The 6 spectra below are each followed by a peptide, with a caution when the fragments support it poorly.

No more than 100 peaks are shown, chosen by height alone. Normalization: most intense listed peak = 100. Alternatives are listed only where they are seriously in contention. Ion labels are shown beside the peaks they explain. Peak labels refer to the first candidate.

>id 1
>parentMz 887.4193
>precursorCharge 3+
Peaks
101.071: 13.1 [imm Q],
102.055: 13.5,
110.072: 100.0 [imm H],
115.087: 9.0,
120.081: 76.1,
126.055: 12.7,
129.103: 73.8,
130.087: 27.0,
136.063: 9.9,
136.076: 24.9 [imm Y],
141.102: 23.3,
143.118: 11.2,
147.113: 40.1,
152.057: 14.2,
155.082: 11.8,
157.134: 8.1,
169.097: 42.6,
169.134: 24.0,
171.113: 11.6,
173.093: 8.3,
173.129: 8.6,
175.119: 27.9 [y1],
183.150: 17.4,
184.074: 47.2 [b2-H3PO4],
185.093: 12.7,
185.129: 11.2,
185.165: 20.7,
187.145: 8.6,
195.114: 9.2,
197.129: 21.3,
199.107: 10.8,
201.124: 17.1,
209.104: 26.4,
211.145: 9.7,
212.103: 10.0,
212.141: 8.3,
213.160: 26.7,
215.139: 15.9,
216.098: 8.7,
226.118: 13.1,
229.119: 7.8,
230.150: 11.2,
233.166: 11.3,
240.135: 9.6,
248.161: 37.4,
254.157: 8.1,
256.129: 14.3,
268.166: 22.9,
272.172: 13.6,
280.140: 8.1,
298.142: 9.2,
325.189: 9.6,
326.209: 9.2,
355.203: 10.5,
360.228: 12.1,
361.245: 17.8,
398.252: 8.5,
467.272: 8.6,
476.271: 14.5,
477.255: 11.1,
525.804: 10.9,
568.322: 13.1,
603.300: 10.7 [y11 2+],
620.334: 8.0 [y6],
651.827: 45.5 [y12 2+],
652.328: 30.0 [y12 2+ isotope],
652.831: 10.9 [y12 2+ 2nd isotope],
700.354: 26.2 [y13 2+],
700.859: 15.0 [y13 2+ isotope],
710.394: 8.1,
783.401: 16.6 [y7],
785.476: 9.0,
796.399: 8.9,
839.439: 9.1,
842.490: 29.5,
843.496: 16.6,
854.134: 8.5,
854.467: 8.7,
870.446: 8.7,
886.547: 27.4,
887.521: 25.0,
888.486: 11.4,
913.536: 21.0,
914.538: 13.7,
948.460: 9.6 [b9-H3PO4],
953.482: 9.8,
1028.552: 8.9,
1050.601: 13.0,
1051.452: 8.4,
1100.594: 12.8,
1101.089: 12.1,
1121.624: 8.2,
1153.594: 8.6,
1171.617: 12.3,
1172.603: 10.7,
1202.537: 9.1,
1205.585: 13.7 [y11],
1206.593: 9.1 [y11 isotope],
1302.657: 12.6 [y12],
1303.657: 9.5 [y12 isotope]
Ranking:
  S[Phospho]NSDHIQIALTPPPTSHYSLSSAR as its M+1 isotope: 80%

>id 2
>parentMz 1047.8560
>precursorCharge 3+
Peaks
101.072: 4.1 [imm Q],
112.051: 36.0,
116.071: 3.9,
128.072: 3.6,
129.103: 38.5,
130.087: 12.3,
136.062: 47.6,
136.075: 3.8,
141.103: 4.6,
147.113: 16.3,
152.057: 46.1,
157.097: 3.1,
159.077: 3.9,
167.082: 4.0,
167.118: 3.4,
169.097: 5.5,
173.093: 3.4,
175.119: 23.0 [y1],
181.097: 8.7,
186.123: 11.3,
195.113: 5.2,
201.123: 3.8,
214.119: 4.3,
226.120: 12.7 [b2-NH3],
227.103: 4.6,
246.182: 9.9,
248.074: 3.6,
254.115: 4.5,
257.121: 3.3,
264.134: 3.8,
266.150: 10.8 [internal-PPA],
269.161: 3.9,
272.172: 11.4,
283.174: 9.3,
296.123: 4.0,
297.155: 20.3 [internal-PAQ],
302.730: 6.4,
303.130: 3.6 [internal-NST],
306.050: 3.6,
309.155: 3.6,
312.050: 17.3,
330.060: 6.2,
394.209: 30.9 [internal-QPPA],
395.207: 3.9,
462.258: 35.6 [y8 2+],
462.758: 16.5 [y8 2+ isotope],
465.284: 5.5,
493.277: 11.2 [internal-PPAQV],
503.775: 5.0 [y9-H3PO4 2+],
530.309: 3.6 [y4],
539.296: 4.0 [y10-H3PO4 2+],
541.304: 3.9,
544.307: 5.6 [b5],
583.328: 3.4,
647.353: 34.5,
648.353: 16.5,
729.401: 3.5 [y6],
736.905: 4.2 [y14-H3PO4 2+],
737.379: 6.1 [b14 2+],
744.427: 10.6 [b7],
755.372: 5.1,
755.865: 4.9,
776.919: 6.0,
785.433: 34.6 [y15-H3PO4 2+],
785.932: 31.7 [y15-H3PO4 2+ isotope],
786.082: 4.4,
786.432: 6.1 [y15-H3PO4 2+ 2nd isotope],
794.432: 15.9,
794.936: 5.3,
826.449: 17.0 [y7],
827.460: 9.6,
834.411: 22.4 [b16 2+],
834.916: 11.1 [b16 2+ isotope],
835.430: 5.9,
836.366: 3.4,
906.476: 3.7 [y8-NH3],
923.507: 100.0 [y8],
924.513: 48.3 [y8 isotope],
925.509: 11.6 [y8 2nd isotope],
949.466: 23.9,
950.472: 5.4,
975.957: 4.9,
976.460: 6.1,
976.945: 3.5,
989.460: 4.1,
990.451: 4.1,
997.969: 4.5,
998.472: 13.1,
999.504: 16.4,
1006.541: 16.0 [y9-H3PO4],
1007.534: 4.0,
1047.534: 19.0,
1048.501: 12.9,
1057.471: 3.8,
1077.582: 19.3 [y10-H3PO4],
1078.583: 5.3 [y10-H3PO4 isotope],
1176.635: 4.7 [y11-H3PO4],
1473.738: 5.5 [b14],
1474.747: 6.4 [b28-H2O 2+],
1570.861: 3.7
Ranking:
  KNSTLSITSNANNQPPAQVAT[Phospho]PPAQQQVR as its M+1 isotope: 80%
  KNSTLSITSNANN[Deamidated]QPPAQVAT[Phospho]PPAQQQVR: 10%
Protein: Nitrogen catabolic enzyme regulatory protein (nit-2, P19212)
Taxon: Neurospora crassa

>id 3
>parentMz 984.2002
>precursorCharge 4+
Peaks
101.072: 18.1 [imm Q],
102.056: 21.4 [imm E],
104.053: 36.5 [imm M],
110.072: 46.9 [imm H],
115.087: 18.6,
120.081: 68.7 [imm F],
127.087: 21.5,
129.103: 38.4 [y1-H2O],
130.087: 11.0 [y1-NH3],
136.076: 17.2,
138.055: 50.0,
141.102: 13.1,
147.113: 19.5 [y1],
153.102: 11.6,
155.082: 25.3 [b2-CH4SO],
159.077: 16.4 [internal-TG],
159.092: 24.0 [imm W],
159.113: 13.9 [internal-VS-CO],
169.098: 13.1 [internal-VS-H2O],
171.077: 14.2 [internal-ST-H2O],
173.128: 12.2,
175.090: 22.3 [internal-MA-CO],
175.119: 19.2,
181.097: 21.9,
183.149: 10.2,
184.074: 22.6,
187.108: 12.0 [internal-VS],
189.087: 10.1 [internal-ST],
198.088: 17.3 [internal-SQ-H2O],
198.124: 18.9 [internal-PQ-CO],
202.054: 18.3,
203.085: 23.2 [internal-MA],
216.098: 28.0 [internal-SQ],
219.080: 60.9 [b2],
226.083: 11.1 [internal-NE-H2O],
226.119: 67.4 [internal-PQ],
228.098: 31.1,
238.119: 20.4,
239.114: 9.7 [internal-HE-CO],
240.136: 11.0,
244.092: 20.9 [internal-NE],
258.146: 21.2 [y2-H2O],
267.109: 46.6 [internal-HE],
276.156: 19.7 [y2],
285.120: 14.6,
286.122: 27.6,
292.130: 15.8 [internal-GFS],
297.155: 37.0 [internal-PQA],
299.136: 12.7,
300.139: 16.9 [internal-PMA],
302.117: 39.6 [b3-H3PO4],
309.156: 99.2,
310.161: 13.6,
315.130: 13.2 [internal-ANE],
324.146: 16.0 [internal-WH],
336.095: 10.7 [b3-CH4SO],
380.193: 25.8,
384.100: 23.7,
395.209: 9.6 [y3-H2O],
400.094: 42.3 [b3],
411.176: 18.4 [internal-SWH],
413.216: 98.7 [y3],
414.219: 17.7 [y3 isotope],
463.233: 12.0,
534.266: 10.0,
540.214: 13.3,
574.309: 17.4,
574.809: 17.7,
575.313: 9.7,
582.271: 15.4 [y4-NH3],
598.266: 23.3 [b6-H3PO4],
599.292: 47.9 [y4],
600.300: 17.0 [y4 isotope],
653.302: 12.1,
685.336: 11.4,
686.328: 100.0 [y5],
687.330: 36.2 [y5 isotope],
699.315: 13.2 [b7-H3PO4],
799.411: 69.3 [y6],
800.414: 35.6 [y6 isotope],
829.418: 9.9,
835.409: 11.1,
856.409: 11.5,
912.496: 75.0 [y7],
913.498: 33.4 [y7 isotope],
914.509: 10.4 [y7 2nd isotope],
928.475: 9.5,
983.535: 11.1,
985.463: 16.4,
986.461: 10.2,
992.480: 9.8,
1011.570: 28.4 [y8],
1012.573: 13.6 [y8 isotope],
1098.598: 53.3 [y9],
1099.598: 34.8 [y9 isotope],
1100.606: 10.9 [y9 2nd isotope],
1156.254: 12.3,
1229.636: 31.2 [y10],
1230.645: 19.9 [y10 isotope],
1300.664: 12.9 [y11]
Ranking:
  AM[Oxidation]T[Phospho]PQATGFSQVSQRPMAANESTGSAMSVLLSWHEK as its M+2 isotope: 65%
  AM[Oxidation]T[Phospho]PQATGFSQVSQRPMAAN[Deamidated]ESTGSAMSVLLSWHEK as its M+1 isotope: 10%

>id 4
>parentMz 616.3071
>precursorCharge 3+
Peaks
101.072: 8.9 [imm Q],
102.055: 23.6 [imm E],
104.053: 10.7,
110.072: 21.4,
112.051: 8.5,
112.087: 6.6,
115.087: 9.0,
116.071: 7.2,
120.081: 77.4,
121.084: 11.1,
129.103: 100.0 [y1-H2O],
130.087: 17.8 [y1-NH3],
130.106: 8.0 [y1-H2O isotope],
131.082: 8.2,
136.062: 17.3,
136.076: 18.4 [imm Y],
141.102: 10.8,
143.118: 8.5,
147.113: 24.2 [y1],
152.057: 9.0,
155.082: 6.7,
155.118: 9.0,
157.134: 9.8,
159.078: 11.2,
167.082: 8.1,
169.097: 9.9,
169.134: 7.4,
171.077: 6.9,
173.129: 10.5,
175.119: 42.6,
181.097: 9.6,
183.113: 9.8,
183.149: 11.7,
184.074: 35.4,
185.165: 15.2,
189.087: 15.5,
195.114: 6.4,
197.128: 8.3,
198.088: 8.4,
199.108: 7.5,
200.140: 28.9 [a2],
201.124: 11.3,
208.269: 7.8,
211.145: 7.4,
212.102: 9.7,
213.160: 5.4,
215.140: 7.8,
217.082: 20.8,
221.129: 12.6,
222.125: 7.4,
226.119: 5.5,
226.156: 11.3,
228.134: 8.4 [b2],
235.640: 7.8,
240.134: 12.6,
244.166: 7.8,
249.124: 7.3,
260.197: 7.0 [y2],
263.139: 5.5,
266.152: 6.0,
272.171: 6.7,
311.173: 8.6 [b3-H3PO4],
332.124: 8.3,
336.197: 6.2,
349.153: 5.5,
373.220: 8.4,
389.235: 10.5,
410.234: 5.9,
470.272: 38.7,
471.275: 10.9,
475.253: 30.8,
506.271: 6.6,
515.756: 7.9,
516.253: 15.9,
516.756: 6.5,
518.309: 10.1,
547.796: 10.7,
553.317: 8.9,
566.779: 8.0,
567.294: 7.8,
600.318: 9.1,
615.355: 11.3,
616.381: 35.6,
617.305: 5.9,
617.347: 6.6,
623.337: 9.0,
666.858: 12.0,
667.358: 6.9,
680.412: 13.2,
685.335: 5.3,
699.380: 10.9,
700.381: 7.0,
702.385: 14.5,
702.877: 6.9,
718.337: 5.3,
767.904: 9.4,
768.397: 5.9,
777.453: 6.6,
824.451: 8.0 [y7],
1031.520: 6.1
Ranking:
  NLT[Phospho]NLEEKYQTATLK as its M+1 isotope: 25%
  NLTNLEEKY[Phospho]QTATLK as its M+1 isotope: 10%
  NLTNLEEKYQT[Phospho]ATLK as its M+1 isotope: 5%

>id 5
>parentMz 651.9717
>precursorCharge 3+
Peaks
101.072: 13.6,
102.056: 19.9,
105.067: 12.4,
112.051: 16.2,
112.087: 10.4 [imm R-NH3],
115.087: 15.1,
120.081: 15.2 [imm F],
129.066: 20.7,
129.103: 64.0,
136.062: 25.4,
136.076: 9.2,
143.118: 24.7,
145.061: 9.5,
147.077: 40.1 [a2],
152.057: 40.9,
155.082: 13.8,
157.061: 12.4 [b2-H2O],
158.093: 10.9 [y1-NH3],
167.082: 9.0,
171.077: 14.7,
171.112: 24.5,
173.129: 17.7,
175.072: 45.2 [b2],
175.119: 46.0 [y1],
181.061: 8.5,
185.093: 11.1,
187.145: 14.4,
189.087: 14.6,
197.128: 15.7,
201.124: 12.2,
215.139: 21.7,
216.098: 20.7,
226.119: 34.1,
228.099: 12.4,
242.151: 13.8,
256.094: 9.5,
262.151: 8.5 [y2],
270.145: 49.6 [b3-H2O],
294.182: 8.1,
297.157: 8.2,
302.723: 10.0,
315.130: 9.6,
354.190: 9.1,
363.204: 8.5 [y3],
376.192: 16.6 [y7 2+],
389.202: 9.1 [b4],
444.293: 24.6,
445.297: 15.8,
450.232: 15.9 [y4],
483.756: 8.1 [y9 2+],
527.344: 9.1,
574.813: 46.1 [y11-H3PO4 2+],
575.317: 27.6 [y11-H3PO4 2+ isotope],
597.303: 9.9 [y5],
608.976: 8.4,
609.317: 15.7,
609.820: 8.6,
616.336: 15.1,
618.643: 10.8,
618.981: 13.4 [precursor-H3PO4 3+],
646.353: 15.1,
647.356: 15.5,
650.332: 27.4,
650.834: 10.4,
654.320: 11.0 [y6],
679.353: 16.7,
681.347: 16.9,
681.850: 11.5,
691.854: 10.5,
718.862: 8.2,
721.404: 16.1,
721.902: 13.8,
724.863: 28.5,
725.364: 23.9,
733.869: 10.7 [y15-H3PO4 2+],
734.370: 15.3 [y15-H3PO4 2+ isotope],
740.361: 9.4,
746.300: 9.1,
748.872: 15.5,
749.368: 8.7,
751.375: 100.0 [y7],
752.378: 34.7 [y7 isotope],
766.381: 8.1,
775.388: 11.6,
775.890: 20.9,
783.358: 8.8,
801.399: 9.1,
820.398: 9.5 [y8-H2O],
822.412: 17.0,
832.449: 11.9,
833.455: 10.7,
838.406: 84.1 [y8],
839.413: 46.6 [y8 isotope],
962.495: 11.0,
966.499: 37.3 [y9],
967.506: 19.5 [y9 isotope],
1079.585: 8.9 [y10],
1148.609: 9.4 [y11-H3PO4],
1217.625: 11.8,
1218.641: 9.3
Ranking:
  SSLTSGSSS[Phospho]IKSPGFSTSR as its M+1 isotope: 55%
  SSLTS[Phospho]GSSSIKSPGFSTSR as its M+1 isotope: 25%
  SSLTSGS[Phospho]SSIKSPGFSTSR as its M+1 isotope: 10%
  SSLTSGSS[Phospho]SIKSPGFSTSR as its M+1 isotope: 10%
Protein: DUF1688-domain-containing protein (NCU01240, V5IMX0)
Taxon: Neurospora crassa

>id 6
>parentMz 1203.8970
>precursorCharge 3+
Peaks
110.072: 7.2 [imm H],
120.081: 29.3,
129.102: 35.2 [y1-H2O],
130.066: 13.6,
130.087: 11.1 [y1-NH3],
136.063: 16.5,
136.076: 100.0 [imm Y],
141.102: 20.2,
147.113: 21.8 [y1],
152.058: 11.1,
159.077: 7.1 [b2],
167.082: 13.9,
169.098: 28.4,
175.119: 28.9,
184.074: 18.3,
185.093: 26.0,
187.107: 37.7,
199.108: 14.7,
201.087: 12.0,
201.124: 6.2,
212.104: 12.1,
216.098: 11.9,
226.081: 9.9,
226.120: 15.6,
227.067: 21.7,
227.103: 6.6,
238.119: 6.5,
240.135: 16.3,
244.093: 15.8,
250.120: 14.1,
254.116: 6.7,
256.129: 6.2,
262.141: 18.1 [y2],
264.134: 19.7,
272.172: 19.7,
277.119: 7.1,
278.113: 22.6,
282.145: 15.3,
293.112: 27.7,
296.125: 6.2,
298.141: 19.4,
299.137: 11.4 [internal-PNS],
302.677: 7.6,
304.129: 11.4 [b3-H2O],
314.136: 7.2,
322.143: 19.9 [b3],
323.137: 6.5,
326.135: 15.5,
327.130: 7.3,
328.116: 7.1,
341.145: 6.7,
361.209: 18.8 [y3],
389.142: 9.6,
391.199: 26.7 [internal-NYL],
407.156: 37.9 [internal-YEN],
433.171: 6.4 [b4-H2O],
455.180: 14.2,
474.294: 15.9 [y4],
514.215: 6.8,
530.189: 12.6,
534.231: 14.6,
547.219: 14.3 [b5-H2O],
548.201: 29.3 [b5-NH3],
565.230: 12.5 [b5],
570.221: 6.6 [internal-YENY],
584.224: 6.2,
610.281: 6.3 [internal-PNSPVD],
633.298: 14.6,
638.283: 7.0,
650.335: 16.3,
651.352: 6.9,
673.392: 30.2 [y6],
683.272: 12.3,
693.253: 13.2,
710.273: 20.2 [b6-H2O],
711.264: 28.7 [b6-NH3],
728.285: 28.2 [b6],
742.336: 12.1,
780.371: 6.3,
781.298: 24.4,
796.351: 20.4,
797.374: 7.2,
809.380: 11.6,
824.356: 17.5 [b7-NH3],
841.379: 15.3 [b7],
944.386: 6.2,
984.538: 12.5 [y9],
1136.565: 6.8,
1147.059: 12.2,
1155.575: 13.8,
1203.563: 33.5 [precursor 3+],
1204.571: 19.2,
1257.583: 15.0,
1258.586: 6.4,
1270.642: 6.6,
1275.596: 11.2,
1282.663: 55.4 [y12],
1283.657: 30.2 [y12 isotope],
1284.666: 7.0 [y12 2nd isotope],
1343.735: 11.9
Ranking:
  SAYENYLLPSSSPST[Phospho]PSHSQIPNSPVDAQLVDK as its M+1 isotope: 20%
  SAYENYLLPSSSPSTPSHS[Phospho]QIPNSPVDAQLVDK as its M+1 isotope: 20%
  SAYENYLLPSSSPSTPS[Phospho]HSQIPNSPVDAQLVDK as its M+1 isotope: 15%
  SAYENYLLPSSS[Phospho]PSTPSHSQIPNSPVDAQLVDK as its M+1 isotope: 15%

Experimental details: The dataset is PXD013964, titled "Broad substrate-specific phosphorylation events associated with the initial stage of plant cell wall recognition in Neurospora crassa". Derived from Neurospora crassa. The enzyme used for digestion was trypsin. These spectra were measured on Q Exactive.